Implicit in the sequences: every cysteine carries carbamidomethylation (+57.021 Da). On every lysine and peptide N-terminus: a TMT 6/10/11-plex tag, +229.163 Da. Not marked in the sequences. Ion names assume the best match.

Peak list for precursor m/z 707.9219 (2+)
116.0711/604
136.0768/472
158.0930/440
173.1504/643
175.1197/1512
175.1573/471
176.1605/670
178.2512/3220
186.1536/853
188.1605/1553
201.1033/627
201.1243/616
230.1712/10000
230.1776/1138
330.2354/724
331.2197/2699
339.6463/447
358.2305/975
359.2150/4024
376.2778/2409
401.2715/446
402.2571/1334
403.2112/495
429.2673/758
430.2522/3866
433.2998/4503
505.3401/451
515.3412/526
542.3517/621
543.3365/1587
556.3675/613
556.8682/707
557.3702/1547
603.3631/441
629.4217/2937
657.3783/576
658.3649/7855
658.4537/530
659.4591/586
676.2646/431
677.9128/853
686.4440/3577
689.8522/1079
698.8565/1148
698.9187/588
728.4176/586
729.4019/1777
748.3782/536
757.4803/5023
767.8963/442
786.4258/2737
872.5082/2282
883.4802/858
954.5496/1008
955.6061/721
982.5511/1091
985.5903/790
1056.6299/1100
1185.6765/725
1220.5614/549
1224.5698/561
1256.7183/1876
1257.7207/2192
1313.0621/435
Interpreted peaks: 376.2778: y1; 433.2998: y2; 629.4217: y4; 686.4440: y5; 757.4803: y6; 872.5082: y7; 985.5903: y8; 1056.6299: y9; 359.2150: b1; 430.2522: b2; 543.3365: b3; 658.3649: b4; 729.4019: b5; 786.4258: b6; 883.4802: b7; 982.5511: b8; 331.2197: a1; 402.2571: a2; 515.3412: a3; 954.5496: a8; 698.9187: prec-H2O 2+; 230.1712: cleaved tag
Proposed peptides:
1. Q[Deamidated]ALDAGPVGK, firm
Matched intensity: 64%
Bonds covered: 9 of 9
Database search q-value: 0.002
Taxon: Desulfitobacterium hafniense
Order not shown by the fragments: none

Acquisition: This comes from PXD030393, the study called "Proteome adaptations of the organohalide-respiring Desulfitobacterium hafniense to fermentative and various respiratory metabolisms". Derived from Desulfitobacterium hafniense DCB-2. Conditions of this sample: strain: DCB-2; material: cells; extract: OFF-Gel peptide fraction; fraction: 06. Proteolysis was carried out with trypsin. Which instrument and fragmentation? Orbitrap Fusion Lumos and HCD.